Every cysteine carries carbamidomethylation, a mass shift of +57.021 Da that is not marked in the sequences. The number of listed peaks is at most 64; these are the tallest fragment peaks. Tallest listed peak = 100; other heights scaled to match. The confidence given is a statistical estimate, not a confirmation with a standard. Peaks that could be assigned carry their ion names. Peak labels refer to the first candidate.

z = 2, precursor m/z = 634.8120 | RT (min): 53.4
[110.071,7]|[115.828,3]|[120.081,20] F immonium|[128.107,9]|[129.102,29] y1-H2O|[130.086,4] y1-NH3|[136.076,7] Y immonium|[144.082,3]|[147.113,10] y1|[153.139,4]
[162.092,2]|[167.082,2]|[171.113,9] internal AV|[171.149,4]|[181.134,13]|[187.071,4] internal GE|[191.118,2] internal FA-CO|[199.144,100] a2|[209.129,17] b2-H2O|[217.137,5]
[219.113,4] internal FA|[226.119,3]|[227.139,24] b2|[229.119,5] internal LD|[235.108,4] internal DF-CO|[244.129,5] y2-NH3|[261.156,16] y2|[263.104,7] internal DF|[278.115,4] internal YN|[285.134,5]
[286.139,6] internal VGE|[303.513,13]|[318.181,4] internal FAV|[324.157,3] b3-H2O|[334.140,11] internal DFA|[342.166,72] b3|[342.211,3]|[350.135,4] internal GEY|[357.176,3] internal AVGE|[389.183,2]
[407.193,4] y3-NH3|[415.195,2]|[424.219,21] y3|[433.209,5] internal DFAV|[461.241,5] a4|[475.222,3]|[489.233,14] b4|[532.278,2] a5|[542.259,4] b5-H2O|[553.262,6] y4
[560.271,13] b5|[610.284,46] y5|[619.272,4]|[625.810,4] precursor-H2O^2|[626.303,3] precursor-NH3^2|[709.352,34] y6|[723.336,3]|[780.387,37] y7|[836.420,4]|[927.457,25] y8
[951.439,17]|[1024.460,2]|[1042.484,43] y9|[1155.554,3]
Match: [Acetyl]-ALDFAVGEYNK
Probability: 0.85
Could also be: none
Monoisotopic mass: 1267.6085 Da
Precursor error: +0.8 ppm
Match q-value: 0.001
Source protein: Cystatin-C (CST3, P01034)
Residues: 52-62
Organism: Homo sapiens
Precursor neutral mass: 1267.609 Da

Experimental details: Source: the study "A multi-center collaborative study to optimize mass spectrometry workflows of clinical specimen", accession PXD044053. This one is from Homo sapiens. The digest was prepared with trypsin. Fragmentation mode: HCD.